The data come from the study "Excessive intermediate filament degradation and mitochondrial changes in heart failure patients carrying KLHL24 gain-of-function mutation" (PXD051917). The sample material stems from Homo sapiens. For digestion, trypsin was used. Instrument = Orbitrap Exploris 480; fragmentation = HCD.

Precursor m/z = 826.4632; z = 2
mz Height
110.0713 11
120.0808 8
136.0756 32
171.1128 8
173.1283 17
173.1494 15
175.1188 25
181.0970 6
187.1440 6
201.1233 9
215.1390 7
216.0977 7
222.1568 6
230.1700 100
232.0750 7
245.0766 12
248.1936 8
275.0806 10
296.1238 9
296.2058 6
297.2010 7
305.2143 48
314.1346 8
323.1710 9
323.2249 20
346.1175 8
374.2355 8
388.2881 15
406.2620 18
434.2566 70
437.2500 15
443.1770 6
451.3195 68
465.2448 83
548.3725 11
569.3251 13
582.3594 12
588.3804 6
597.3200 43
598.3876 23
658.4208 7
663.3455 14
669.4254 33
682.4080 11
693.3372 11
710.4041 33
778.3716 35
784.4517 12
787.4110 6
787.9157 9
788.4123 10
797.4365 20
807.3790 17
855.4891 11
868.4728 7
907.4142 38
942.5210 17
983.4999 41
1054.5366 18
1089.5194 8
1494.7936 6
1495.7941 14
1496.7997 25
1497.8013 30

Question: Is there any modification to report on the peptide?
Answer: Yes, as follows: a TMTpro tag on the N-terminus and a TMTpro tag on K9.

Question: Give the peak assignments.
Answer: 451.3195 y1, 598.3876 y2, 669.4254 y3, 784.4517 y4, 855.4891 y5, 942.5210 y6, 434.2566 b1, 597.3200 b2, 710.4041 b3, 797.4365 b4, 868.4728 b5, 983.4999 b6, 1054.5366 b7, 406.2620 a1, 569.3251 a2, 682.4080 a3, 120.0808 imm(F), 136.0756 imm(Y), 305.2143 tag ion

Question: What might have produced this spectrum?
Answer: [TMTpro]-EYLSADAFK[TMTpro] (0.99)